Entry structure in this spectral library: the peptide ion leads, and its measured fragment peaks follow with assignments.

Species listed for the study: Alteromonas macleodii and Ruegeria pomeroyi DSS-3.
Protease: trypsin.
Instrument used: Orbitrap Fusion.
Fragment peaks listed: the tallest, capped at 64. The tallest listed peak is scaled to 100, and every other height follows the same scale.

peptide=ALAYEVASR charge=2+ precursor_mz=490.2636
1) 155.081 <3>
2) 157.133 <89> a2
3) 158.092 <5> y1-NH3
4) 159.076 <3> int(AS)
5) 173.056 <23>
6) 173.092 <4>
7) 174.091 <5>
8) 175.119 <18> y1
9) 185.128 <68> b2
10) 199.071 <8>
11) 201.123 <4> int(EV-CO)
12) 203.121 <4>
13) 204.134 <11>
14) 207.113 <23> int(AY-CO)
15) 212.103 <17>
16) 216.098 <4>
17) 219.113 <62>
18) 229.116 <3> int(EV)
19) 235.107 <13> int(AY)
20) 239.150 <9>
21) 244.092 <7>
22) 245.124 <6> y2-NH3
23) 246.181 <5>
24) 256.164 <16> b3
25) 258.145 <4> int(VAS)
26) 262.151 <6> y2
27) 265.118 <5> int(YE-CO)
28) 267.116 <36>
29) 276.134 <6>
30) 293.113 <10> int(YE)
31) 295.111 <8>
32) 311.171 <14>
33) 314.183 <4>
34) 315.165 <8>
35) 316.161 <7> y3-NH3
36) 323.135 <4>
37) 327.130 <3>
38) 332.192 <7>
39) 333.188 <16> y3
40) 360.225 <4>
41) 363.698 <3>
42) 364.150 <10> int(AYE)
43) 392.183 <3> int(YEV)
44) 415.231 <3> y4-NH3
45) 432.257 <39> y4
46) 444.224 <3>
47) 457.277 <48>
48) 463.219 <4> int(AYEV)
49) 479.261 <16>
50) 514.270 <5>
51) 543.288 <6> y5-H2O
52) 561.299 <52> y5
53) 568.309 <8>
54) 578.328 <5>
55) 586.319 <6>
56) 589.330 <7>
57) 635.351 <18>
58) 685.387 <18>
59) 724.361 <58> y6
60) 726.376 <6>
61) 736.398 <12>
62) 777.388 <3> y7-H2O
63) 795.398 <100> y7
64) 816.427 <6>
Match confidence: near certain

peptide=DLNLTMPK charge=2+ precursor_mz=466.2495
1) 155.118 <1>
2) 156.102 <5>
3) 175.119 <1>
4) 183.113 <9>
5) 184.097 <3>
6) 200.139 <6> int(LN-CO)
7) 201.123 <100> a2
8) 209.128 <1>
9) 211.107 <3> b2-H2O
10) 226.155 <9> y2-H2O
11) 228.134 <11> int(LN)
12) 229.118 <12> b2
13) 244.165 <63> y2
14) 294.144 <2>
15) 301.186 <1>
16) 311.171 <17> int(NLT-H2O)
17) 325.151 <1> b3-H2O
18) 329.181 <8> int(NLT)
19) 335.167 <2>
20) 343.161 <6> b3
21) 375.205 <12> y3
22) 442.212 <4>
23) 476.253 <12> y4
24) 571.326 <1> y5-H2O
25) 589.337 <8> y5
26) 686.353 <7> y6-NH3
27) 703.379 <21> y6
28) 714.348 <1>
29) 826.448 <2>
30) 827.439 <2>
Match confidence: near certain

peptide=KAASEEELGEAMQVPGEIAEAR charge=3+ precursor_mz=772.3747
1) 152.057 <7>
2) 159.092 <5>
3) 169.097 <4>
4) 169.133 <20>
5) 175.119 <21> y1
6) 185.128 <4>
7) 187.071 <9>
8) 197.128 <6>
9) 199.180 <7>
10) 200.139 <5> b2
11) 201.124 <5>
12) 207.112 <7>
13) 215.139 <7>
14) 217.137 <33>
15) 227.174 <6>
16) 228.134 <4>
17) 235.106 <8>
18) 244.165 <5>
19) 245.131 <61>
20) 246.156 <9> y2
21) 258.108 <6> int(GEA)
22) 260.106 <6>
23) 284.124 <8> int(PGE)
24) 288.203 <5>
25) 313.191 <4>
26) 326.175 <4>
27) 341.218 <5>
28) 343.207 <4>
29) 358.215 <32>
30) 421.721 <19> y8++
31) 446.237 <5> y4
32) 522.746 <5> b10++
33) 532.325 <6>
34) 558.303 <9>
35) 558.765 <4>
36) 559.317 <12> y5
37) 613.366 <23>
38) 641.354 <4>
39) 650.348 <5>
40) 657.367 <6>
41) 728.407 <8>
42) 729.409 <9>
43) 741.423 <5>
44) 745.384 <10> y7
45) 828.461 <9>
46) 842.436 <100> y8
47) 858.420 <10> b8
48) 859.443 <4>
49) 876.468 <7>
50) 915.480 <15>
51) 941.504 <10> y9
52) 972.510 <45>
53) 1044.482 <11> b10
54) 1055.553 <5>
55) 1069.561 <7> y10
56) 1073.556 <64>
57) 1089.549 <5>
58) 1090.558 <5>
59) 1115.519 <23> b11
60) 1186.648 <20>
61) 1246.556 <8> b12
62) 1299.724 <13>
63) 1374.626 <5> b13
64) 1421.647 <4>
Match confidence: near certain

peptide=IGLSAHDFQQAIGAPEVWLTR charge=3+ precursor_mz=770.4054
1) 157.134 <6>
2) 159.091 <6> imm W
3) 169.097 <5> int(AP)
4) 171.113 <13> b2
5) 175.119 <16> y1
6) 185.165 <6>
7) 187.071 <5>
8) 197.128 <6>
9) 199.107 <10> int(PE-CO)
10) 199.180 <5>
11) 201.086 <6>
12) 201.123 <7> int(LS)
13) 204.134 <6>
14) 227.102 <19> int(PE)
15) 242.149 <7> int(AIG)
16) 244.165 <5>
17) 276.166 <6> y2
18) 326.171 <10> int(PEV)
19) 389.251 <6> y3
20) 423.184 <5>
21) 429.727 <5>
22) 447.257 <7>
23) 450.751 <23> y7++
24) 456.751 <9>
25) 485.245 <12> b9++
26) 486.763 <5>
27) 492.729 <8>
28) 493.758 <14>
29) 528.246 <7>
30) 540.759 <7> b10-NH3++
31) 549.272 <26> b10++
32) 562.279 <6>
33) 575.330 <14> y4
34) 584.791 <13> b11++
35) 610.296 <7>
36) 633.336 <5>
37) 674.398 <23> y5
38) 694.351 <5> b7
39) 709.371 <7>
40) 774.417 <7>
41) 803.440 <10> y6
42) 841.423 <9> b8
43) 856.380 <7>
44) 858.450 <5>
45) 875.449 <7>
46) 883.468 <5> y7-NH3
47) 900.493 <79> y7
48) 912.493 <23>
49) 969.478 <21> b9
50) 971.527 <16> y8
51) 972.520 <18>
52) 984.448 <10>
53) 986.513 <5>
54) 995.490 <6>
55) 1011.560 <5>
56) 1028.551 <100> y9
57) 1055.491 <9>
58) 1072.551 <12>
59) 1097.533 <11> b10
60) 1141.635 <25> y10
61) 1168.576 <23> b11
62) 1185.627 <9>
63) 1212.672 <10> y11
64) 1298.713 <5>
Match confidence: near certain

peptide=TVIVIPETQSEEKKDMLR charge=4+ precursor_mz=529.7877
1) 158.092 <5> y1-NH3
2) 169.060 <5>
3) 173.128 <100> a2
4) 175.119 <20> y1
5) 185.165 <43>
6) 186.087 <20>
7) 187.144 <44>
8) 197.128 <20>
9) 199.107 <11>
10) 201.123 <44> b2
11) 213.159 <46>
12) 215.139 <47>
13) 227.102 <15>
14) 230.113 <5>
15) 243.133 <14>
16) 257.124 <18>
17) 262.151 <7>
18) 288.202 <4> y2
19) 302.170 <6>
20) 310.212 <16> int(VIP)
21) 314.206 <19> b3
22) 321.681 <21>
23) 325.186 <9>
24) 328.148 <5> int(PET)
25) 363.198 <5>
26) 365.198 <4>
27) 413.276 <11> b4
28) 416.260 <8>
29) 419.243 <17> y3
30) 462.266 <7>
31) 524.928 <7>
32) 534.269 <11> y4
33) 545.304 <4>
34) 568.292 <10> y9++
35) 575.350 <11>
36) 623.315 <4> y10-H2O++
37) 623.810 <7> y10-NH3++
38) 625.328 <4>
39) 632.318 <4> y10++
40) 642.355 <63>
41) 646.309 <20>
42) 662.362 <13> y5
43) 673.838 <4> y11-H2O++
44) 682.843 <25> y11++
45) 690.376 <34>
46) 729.387 <56>
47) 738.360 <6> y12-H2O++
48) 747.363 <17> y12++
49) 777.883 <4>
50) 778.379 <5>
51) 786.887 <11> y13-H2O++
52) 790.458 <8> y6
53) 795.891 <56> y13++
54) 803.460 <13>
55) 818.396 <25>
56) 842.471 <63>
57) 852.434 <11> y14++
58) 874.497 <11>
59) 919.503 <7> y7
60) 943.518 <23>
61) 947.438 <9>
62) 1048.542 <5> y8
63) 1135.576 <12> y9
64) 1364.682 <4> y11
Match confidence: near certain